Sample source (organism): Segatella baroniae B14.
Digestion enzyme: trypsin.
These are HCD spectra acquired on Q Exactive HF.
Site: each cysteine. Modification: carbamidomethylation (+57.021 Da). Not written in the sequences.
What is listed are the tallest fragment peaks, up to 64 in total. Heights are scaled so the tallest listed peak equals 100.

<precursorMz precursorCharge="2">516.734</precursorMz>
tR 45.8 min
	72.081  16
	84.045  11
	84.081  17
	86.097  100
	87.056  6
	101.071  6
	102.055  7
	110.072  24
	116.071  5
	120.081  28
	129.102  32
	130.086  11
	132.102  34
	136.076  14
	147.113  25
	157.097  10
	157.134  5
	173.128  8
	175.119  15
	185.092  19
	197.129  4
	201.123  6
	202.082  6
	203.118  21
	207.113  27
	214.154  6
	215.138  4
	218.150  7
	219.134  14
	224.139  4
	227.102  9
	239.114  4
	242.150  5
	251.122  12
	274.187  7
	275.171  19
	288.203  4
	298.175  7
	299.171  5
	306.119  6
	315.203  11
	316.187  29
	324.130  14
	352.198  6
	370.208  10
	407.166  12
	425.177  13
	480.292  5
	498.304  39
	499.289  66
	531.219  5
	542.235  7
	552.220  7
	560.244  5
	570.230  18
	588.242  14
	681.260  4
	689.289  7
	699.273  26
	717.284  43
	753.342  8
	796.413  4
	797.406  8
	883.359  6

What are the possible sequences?
EGHTYEPSI
Probability correct: 0.99
Alternative assignments: none in contention

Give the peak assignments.
y1 = 132.102, y2 = 219.134, y3 = 316.187, b3 = 324.130, b4 = 425.177, b5 = 588.242, b6 = 717.284, y2-H2O = 201.123, y3-H2O = 298.175, b3-H2O = 306.119, b4-H2O = 407.166, b5-H2O = 570.230, b6-H2O = 699.273, b8-H2O = 883.359, a1 = 102.055, a5 = 560.244, a6 = 689.289, internal PS-CO = 157.097, internal PS = 185.092, internal EP = 227.102, internal HT = 239.114, internal HTYE = 531.219, imm E-H2O = 84.045, imm L/I = 86.097, imm H = 110.072, imm Y = 136.076

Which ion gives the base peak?
The peak at m/z 86.097 comes from imm L/I, that is, the immonium ion of leucine or isoleucine.

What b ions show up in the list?
b3, b4, b5 and b6.

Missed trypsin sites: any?
None.

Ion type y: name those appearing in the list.
y1, y2 and y3.